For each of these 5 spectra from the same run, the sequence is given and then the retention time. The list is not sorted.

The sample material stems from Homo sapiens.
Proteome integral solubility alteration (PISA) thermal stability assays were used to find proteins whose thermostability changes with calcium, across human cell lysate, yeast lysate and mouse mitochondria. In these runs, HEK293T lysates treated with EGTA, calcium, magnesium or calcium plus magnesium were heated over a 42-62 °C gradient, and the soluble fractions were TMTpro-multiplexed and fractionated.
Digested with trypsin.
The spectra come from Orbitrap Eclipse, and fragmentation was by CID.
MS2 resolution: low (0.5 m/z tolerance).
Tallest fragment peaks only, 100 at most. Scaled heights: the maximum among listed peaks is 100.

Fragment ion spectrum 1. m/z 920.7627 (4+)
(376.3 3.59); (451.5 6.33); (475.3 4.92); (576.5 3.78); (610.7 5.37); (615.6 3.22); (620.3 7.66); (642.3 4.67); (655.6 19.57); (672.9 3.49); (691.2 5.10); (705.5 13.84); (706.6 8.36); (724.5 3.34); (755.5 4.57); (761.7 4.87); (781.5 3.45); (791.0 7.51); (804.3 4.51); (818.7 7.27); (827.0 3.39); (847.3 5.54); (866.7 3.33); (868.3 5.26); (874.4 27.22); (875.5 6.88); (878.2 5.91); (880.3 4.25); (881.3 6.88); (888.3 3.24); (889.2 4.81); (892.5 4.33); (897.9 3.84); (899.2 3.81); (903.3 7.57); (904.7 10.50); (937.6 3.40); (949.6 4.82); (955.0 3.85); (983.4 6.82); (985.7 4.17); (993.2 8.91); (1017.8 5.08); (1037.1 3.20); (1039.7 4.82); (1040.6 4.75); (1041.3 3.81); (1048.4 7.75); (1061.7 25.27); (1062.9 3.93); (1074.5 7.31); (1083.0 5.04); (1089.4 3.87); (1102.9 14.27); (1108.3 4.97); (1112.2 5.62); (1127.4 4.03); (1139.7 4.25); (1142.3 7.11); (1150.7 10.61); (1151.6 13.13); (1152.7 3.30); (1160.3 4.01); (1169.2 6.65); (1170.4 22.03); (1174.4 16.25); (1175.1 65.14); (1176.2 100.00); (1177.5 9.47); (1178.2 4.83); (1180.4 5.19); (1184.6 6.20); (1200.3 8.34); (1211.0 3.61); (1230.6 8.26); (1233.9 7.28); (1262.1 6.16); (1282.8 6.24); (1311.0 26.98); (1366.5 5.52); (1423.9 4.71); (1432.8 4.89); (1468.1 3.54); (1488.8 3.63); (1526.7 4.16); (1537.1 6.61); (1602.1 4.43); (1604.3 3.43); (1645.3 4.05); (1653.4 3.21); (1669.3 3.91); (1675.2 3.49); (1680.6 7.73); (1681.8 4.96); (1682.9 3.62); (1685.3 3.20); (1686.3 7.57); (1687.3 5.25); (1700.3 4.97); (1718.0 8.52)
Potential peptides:
* (+304.21)-AVTELNEPLSNEDRNLLSVAYK(+304.21)NVVGAR (confidence 99%)
Fragment ions:
  1061.7 b7
  655.6 y15³⁺
  705.5 b4
  1150.7 b18²⁺
  904.7 y14²⁺
  1718.0 b26²⁺
  706.6 b4+i
  1200.3 b19²⁺
  475.3 b2
  576.5 b3
  376.3 b1
Eluted at 158.4 min

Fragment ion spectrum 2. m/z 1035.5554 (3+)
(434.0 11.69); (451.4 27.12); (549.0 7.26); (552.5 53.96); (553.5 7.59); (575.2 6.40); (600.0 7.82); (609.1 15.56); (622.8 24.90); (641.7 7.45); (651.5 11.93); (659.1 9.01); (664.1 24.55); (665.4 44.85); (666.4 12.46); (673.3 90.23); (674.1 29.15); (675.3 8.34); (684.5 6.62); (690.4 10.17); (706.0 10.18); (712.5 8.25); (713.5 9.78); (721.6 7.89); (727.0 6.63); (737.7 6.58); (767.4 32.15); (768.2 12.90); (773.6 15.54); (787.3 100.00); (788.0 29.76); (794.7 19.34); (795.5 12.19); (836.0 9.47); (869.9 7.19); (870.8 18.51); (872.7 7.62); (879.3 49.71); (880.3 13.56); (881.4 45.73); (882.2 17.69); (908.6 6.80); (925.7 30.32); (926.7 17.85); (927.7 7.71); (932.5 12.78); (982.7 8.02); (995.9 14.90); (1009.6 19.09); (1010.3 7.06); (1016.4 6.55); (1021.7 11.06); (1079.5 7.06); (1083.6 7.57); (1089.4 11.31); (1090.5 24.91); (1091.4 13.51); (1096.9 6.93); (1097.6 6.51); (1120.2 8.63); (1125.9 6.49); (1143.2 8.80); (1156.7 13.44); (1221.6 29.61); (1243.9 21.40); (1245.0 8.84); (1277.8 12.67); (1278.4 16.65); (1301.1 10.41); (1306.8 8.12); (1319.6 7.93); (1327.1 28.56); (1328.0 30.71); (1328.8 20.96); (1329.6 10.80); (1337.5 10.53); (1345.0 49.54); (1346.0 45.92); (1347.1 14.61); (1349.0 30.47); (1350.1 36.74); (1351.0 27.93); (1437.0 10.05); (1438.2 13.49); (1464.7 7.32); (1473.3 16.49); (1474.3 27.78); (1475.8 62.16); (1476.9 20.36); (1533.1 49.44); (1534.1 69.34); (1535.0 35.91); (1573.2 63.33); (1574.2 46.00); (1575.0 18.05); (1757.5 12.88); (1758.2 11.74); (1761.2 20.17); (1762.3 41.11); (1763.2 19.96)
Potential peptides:
* (+304.21)-K(+304.21)EETFTPMPSPYYMELTK(+304.21) (confidence 99%)
Fragment ions:
  787.3 b8²⁺
  673.3 b6²⁺
  1573.2 b8
  552.5 y2
  879.3 b10²⁺
  1345.0 b6
  1533.1 y10
  1574.2 b8+i
  1346.0 b6+i
  881.4 y12²⁺
  665.4 y3
  767.4 y10²⁺
  1328.0 b17²⁺
  1349.0 y8
  925.7 y5
  451.4 y1
  622.8 b5²⁺
  1243.9 b5
  1761.2 y12
  794.7 y4
  926.7 y5+i
  995.9 b3
  666.4 y3+i
  434.0 b2²⁺
  1245.0 b5+i
  1120.2 y16²⁺
  721.6 b7²⁺
  553.5 y2+i
  549.0 b4²⁺
  1096.9 b4
  908.6 y5-NH3
  737.7 b1
Eluted at 127.1 min

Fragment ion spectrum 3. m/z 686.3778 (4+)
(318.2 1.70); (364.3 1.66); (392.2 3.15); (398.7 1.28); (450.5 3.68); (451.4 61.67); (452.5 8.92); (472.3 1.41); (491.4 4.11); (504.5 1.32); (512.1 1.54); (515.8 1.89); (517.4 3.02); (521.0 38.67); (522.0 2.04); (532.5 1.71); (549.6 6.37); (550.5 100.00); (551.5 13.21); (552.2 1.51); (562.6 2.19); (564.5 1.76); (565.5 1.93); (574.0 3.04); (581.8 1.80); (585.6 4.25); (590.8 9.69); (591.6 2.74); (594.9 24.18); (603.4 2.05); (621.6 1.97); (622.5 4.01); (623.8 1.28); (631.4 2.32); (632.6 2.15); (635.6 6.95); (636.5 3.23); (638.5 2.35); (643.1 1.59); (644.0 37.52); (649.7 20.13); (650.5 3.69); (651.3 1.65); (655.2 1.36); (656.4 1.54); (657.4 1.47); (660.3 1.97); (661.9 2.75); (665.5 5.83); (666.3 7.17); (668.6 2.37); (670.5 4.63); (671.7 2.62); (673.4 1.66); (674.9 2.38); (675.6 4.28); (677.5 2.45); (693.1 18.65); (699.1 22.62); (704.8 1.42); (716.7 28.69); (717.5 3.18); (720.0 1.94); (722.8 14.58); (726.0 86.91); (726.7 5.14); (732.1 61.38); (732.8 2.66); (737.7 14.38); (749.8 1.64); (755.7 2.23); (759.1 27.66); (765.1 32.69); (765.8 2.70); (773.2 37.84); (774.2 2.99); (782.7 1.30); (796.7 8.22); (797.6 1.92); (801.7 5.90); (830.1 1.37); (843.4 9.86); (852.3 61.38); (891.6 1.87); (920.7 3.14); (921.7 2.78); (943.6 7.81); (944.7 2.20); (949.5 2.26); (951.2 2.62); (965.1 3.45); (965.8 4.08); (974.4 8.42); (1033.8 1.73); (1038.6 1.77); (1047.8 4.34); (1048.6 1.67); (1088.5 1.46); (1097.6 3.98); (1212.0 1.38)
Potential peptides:
* (+304.21)-RGHVFEESQVAGTPM(+15.99)FVVK(+304.21) (confidence 99%)
Fragment ions:
  550.5 y2
  451.4 y1
  732.1 b17³⁺
  852.3 b13²⁺
  521.0 y6²⁺
  773.2 b11²⁺
  765.1 b18³⁺
  699.1 b16³⁺
  649.7 y3
  737.7 b10²⁺
  551.5 y2+i
  843.4 b13-H2O²⁺
  452.5 y1+i
  974.4 b15²⁺
  796.7 y4
  943.6 y5
  635.6 y9²⁺
  801.7 b12²⁺
  1047.8 b16²⁺
  650.5 y3+i
  638.5 b3-NH3
  944.7 y5+i
  797.6 y4+i
Eluted at 68.2 min

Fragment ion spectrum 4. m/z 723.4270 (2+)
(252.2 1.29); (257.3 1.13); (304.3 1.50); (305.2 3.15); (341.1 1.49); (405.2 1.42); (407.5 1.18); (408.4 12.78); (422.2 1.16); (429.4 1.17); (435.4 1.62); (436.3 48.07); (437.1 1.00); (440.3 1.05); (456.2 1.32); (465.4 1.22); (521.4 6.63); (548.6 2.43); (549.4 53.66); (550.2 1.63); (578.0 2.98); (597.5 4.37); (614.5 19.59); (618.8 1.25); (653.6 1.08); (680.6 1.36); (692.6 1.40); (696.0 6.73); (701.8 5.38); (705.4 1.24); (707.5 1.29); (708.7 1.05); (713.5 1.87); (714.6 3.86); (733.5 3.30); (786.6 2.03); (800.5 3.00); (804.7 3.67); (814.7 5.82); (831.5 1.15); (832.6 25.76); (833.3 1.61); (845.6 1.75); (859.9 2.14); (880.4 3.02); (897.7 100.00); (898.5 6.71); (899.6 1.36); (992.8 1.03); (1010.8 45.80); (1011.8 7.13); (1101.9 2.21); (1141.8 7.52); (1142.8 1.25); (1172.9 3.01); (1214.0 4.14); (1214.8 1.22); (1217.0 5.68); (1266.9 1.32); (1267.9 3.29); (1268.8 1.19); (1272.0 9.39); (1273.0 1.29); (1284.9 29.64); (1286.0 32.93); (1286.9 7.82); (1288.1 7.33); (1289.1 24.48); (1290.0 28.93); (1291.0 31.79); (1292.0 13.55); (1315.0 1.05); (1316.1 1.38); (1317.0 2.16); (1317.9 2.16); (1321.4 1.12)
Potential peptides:
* (+304.21)-MLPSVPATAVR (confidence 99%)
Fragment ions:
  897.7 y9
  549.4 b2
  436.3 b1
  1010.8 y10
  832.6 b5
  614.5 y6
  408.4 a1
  1272.0 b10
  1011.8 y10+i
  521.4 a2
  814.7 b5-H2O
  597.5 y6-NH3
  714.6 precursor-H2O²⁺
  733.5 b4
  1172.9 b9
  800.5 y8
  1101.9 b8
  1273.0 b10+i
Eluted at 69.9 min

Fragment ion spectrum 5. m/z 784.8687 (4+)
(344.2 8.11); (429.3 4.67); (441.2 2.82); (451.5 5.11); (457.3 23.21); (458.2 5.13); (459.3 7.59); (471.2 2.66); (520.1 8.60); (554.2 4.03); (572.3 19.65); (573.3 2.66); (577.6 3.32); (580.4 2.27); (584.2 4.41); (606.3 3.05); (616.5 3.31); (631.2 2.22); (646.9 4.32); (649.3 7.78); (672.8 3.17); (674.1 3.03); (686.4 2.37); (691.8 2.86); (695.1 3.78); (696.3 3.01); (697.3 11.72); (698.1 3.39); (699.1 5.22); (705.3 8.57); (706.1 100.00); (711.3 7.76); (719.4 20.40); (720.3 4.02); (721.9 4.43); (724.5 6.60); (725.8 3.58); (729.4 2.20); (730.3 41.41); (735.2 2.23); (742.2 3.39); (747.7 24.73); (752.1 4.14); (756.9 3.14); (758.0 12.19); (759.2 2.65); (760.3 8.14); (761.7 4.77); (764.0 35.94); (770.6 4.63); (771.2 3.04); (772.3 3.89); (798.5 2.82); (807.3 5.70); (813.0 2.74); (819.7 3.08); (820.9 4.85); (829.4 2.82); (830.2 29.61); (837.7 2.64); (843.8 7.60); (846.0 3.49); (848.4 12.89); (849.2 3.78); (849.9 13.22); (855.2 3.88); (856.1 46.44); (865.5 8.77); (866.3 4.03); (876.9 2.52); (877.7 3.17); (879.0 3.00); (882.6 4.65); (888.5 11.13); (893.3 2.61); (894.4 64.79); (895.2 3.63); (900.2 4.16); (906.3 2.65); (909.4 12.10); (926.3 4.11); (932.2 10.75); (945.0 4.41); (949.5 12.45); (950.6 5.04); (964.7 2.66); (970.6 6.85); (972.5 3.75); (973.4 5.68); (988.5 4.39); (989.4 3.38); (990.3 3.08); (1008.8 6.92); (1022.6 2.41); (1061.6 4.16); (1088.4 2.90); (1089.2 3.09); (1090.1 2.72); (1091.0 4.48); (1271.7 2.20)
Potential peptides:
* (+42.01)-ADDLDFETGDAGASATFPM(+15.99)QC(+57.02)SALRK(+304.21) (confidence 98%)
Fragment ions:
  706.1 y9²⁺
  894.4 y22³⁺
  856.1 y21³⁺
  730.3 y18³⁺
  764.0 y19³⁺
  830.2 y11²⁺
  457.3 b4
  719.4 b6
  572.3 b5
  848.4 b7
  949.5 b8
  909.4 y13²⁺
  888.5 y22-H2O³⁺ or y22-NH3³⁺
  932.2 y23³⁺
  865.5 y12²⁺
  520.1 y6²⁺
  344.2 b3
  458.2 b4+i
  451.5 y1
  950.6 b8+i
  988.5 b9-H2O
  720.3 b6+i
  989.4 b9-H2O+i
  573.3 b5+i
Eluted at 128.9 min